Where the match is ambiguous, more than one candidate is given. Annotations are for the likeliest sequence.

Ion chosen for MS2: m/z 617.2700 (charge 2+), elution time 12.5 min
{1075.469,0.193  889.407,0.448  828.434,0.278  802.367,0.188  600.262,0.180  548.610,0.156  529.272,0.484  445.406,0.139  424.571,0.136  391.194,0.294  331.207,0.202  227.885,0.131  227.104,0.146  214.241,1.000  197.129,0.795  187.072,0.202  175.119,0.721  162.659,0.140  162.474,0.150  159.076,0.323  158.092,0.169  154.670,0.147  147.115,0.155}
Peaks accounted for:
y1 175.12
y5 529.27
y9 889.41
b2 159.08
y11 1075.47
y8 802.37
y1-NH3 158.09
Leading candidate: SAGESGSEPAGER (90%)
Mass error: -1.2 ppm
Cleavages seen: 5 of 12
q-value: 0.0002
Residues whose order the peaks leave open: S1-A2, G3-E4, G6-E8, P9-E12

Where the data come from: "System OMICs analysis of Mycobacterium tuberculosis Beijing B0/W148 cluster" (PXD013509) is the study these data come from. The sample was obtained from Mycobacterium tuberculosis. Proteins were cut into peptides with trypsin. The peptides were measured on Q Exactive.